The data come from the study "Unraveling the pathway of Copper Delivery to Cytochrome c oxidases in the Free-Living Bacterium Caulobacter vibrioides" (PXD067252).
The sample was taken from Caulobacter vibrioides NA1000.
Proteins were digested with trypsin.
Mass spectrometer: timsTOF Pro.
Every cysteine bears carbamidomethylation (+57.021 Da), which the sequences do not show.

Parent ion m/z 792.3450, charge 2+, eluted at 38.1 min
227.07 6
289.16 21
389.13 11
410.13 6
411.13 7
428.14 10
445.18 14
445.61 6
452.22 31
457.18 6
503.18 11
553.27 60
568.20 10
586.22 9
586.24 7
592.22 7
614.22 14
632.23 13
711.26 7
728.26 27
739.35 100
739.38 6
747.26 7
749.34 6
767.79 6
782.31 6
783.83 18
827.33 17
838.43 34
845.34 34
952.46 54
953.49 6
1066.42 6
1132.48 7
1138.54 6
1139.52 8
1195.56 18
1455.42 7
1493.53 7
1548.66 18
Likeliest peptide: EDGSGWNVWTYGGR
Confidence: 99%
PTMs: none | Monoisotopic mass: 1582.6801 Da | Mass error: -2.9 ppm | Share of listed intensity explained: 74% | Protein: Imidazole glycerol phosphate synthase subunit HisF (hisF, B8GW15) | Position in protein: 135-148 | Taxon: Caulobacter vibrioides | Measured neutral mass: 1582.675 Da
Fragment annotation: y3 289.16; y4 452.22; y5 553.27; y6 739.35; y7 838.43; y8 952.46; y9 1138.54; y10 1195.56; b4 389.13; b6 632.23; b8 845.34; b10 1132.48; b2-H2O 227.07; b5-H2O 428.14; b6-H2O 614.22; b7-H2O 728.26; b8-H2O 827.33; precursor-NH3++ 783.83